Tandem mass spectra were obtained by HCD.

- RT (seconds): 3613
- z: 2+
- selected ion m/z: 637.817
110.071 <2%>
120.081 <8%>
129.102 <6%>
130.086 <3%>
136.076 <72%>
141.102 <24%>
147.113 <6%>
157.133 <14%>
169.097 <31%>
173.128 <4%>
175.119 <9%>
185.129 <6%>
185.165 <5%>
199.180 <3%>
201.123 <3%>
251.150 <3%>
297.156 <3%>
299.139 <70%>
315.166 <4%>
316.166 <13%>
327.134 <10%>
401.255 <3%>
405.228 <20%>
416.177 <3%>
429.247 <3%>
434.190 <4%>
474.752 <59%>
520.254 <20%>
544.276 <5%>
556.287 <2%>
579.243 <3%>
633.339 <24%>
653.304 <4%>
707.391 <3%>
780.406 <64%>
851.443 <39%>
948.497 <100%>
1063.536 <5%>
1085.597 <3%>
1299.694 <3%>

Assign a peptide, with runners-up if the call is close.
#1 YYPAFLDMVR (near certain)

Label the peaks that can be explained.
120.081 (immonium F), 136.076 (immonium Y), 141.102 (int. PA-CO), 169.097 (int. PA), 175.119 (y1), 299.139 (a2), 316.166 (int. PAF), 327.134 (b2), 405.228 (y3), 429.247 (int. PAFL), 474.752 (y8++), 520.254 (y4), 544.276 (int. PAFLD), 556.287 (y9++), 633.339 (y5), 780.406 (y6), 851.443 (y7), 948.497 (y8)

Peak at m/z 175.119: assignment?
m/z 175.119: y1, the last residue (R), charge 1+.

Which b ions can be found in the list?
b2.